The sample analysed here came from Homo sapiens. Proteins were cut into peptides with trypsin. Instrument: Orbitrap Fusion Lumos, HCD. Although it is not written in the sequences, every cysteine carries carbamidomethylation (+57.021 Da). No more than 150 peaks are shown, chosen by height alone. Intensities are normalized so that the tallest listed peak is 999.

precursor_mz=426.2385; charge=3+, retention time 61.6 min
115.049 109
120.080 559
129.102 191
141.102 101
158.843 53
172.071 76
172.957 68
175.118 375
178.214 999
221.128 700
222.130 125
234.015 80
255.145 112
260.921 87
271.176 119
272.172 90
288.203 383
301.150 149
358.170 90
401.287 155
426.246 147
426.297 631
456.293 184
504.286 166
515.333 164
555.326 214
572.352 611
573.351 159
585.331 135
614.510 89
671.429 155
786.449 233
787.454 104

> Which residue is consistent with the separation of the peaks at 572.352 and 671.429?
Subtraction gives 99.077, which matches the residue mass of valine (V) (99.068).

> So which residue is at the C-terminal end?
Arginine [R].

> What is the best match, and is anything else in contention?
TFK(gg)DVGNLLR
Est. probability: 99%

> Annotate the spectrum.
120.080 -> F immonium | 172.071 -> int(GN) | 175.118 -> y1 | 221.128 -> a2 | 222.130 -> a2 13C | 271.176 -> y2-NH3 | 288.203 -> y2 | 358.170 -> int(K(gg)D) | 401.287 -> y3 | 515.333 -> y4 | 555.326 -> y5-NH3 | 572.352 -> y5 | 573.351 -> y5 13C | 671.429 -> y6 | 786.449 -> y7 | 787.454 -> y7 13C

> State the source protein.
Structural maintenance of chromosomes protein 4 (SMC4, Q9NTJ3), residues 205 to 214.